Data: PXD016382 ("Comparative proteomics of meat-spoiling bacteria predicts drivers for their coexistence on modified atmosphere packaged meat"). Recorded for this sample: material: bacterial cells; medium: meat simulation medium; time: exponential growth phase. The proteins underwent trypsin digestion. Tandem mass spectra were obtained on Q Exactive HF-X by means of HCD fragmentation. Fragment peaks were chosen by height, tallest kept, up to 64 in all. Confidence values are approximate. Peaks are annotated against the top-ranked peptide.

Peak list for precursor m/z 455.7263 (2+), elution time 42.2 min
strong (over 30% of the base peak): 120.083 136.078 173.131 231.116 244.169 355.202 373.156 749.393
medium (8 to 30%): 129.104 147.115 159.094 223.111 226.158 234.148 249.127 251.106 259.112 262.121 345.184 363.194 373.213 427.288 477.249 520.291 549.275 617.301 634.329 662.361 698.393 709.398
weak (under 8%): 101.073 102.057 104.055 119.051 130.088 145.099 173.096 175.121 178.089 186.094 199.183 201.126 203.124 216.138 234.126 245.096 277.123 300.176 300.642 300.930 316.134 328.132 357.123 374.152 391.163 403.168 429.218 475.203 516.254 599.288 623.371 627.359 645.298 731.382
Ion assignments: 102.06 = a1, 120.08 = Imm-F, 129.10 = y1-H2O, 130.09 = y1-NH3, 147.12 = y1, 226.16 = y2-H2O, 244.17 = y2, 249.13 = a2, 259.11 = b2-H2O, 277.12 = b2, 355.20 = y3-H2O, 373.16 = b3-H2O, 373.21 = y3, 391.16 = b3, 520.29 = y4, 617.30 = y5-NH3, 634.33 = y5
Candidate: EFNFEPK, probability 0.98
Modified residues: none
Elemental formula: C43H59N9O13
Theoretical neutral mass: 909.4232 Da
Backbone bonds with an ion: 5 of 6
Protein: Serine--tRNA ligase (serS, A0A1D2L135)
Protein positions: 132-138
Stretches of unproven order: E1-F2